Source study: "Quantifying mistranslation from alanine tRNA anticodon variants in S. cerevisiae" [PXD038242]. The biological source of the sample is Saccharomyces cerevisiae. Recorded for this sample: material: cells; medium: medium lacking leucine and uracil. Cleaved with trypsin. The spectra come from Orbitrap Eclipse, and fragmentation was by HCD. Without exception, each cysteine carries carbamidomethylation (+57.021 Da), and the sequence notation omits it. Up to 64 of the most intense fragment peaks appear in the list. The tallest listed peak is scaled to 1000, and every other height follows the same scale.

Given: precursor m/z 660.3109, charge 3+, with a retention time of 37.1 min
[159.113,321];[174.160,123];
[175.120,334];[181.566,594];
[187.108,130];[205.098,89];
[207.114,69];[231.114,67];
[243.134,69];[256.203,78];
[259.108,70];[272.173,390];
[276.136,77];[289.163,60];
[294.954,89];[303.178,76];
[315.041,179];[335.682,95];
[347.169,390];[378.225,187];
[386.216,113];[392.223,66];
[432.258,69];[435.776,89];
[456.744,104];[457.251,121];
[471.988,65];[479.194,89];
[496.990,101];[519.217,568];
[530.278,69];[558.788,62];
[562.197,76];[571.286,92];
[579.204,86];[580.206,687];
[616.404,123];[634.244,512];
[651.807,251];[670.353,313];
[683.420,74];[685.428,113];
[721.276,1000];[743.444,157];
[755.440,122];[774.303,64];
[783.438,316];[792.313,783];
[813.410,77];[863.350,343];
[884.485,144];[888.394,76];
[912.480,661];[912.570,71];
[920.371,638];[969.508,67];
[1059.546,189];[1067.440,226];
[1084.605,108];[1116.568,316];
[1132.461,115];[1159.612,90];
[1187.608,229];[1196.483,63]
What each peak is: y1 175.120, y3 347.169, y5 519.217, y6 634.244, y7 721.276, y8 792.313, y9 863.350, y10 920.371, y11 1067.440, y12 1196.483, b5 670.353, b5^2 335.682, b6 783.438, b6^2 392.223, b7 912.480, b7^2 456.744, b8 1059.546, b8^2 530.278, b9 1116.568, b9^2 558.788, b10 1187.608, y8-H2O 774.303, a2 187.108, a6 755.440, a7 884.485, a10 1159.612, int FG 205.098, int IE 243.134, int FGA 276.136, int DREK[+42.0106] 571.286
Best hit: VDREK[+42.0106]IEFGAASDGDGDR
Confidence: 0.99
Formula: C81H127N25O33
Calculated mass: 1977.9028 Da
Error: +4.1 ppm
Intensity explained: 62%
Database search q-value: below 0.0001
From protein: Phosphoglucomutase 2 (PGM2, P37012)
Order not fixed by the main ion series: V1-K5, G14-D15, G16-D17